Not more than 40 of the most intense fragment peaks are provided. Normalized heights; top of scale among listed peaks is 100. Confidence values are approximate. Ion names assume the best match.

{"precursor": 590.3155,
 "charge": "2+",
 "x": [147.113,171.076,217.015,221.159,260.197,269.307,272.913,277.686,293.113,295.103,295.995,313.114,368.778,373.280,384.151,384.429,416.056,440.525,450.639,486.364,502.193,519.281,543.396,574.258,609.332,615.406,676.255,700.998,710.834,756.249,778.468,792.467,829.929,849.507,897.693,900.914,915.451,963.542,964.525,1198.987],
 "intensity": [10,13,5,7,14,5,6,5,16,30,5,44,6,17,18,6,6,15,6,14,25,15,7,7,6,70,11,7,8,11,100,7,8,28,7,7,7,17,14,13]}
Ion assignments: y1 +K = 147.113; y2 +I = 260.197; y3 +L = 373.280; y4 +L = 486.364; y5 +E = 615.406; y6 +Y = 778.468; y7 +A = 849.507; y8 +N = 963.542; b3-H2O = 313.114; b4-H2O = 384.151; b6-H2O = 676.255; internal-YE = 293.113; internal-YELL = 519.281
Top hit: ESNAYELLIK
Estimated probability: 0.99
Could also be: n/a
Modifications: none
Calculated mass: 1178.6183 Da
Precursor mass error: -1.6 ppm
Matched intensity: 60%
Backbone bonds with an ion: 8 of 9
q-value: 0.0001

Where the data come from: Species of origin: Arabidopsis thaliana. Conditions of this sample: strain: Col-0; extract: anti-YFP co-immunoprecipitate. Digestion: trypsin. Analysis was carried out on Q Exactive. The peak lists were processed by MaxQuant, which moves fragments of known charge to their 1+ m/z.